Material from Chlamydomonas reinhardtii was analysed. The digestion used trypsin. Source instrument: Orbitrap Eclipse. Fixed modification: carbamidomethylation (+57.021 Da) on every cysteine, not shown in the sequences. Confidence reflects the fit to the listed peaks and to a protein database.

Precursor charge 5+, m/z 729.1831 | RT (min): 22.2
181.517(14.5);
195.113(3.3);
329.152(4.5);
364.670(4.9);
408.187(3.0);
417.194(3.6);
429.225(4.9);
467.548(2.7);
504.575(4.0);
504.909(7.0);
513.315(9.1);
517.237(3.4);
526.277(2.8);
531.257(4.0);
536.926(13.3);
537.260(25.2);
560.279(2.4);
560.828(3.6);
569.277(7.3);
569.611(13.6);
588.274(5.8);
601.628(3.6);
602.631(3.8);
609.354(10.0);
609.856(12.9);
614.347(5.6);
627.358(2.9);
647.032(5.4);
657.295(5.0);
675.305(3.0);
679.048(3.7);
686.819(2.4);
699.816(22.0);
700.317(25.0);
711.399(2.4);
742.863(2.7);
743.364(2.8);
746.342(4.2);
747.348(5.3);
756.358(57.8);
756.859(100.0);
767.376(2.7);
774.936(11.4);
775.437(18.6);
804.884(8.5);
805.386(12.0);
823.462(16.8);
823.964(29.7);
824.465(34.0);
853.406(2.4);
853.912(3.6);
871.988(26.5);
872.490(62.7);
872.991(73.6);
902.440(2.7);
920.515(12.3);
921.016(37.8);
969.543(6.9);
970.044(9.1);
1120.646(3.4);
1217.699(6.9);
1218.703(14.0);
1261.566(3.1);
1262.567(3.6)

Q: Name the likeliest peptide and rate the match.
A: RSDSAASASGEELHLPPPPPPPPHPPPVSINPALGR [99%]

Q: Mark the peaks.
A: 329.152 b7-H2O^2 | 364.670 b8-H2O^2 | 408.187 b9-H2O^2 | 417.194 b9^2 | 429.225 int(PPPH) | 504.575 b15^3 | 504.909 b15^3 M+1 | 513.315 y5 | 517.237 b5 | 526.277 int(PPPPH) | 536.926 b16^3 | 537.260 b16^3 M+1 | 560.279 a6 | 560.828 y11^2 | 569.277 b17^3 | 569.611 b17^3 M+1 | 588.274 b6 | 601.628 b18^3 | 609.354 y12^2 | 609.856 y12^2 M+1 | 627.358 y6 | 657.295 b7-H2O | 675.305 b7 | 699.816 b14^2 | 700.317 b14^2 M+1 | 746.342 b8 | 747.348 b15-H2O^2 | 756.358 b15^2 | 756.859 b15^2 M+1 | 774.936 y15^2 | 775.437 y15^2 M+1 | 804.884 b16^2 | 805.386 b16^2 M+1 | 823.462 y16^2 | 823.964 y16^2 M+1 | 824.465 y16^2 M+2 | 853.406 b17^2 | 853.912 b17^2 M+1 | 871.988 y17^2 | 920.515 y18^2 | 1120.646 y11 | 1217.699 y12 | 1261.566 b13 | 1262.567 b13 M+1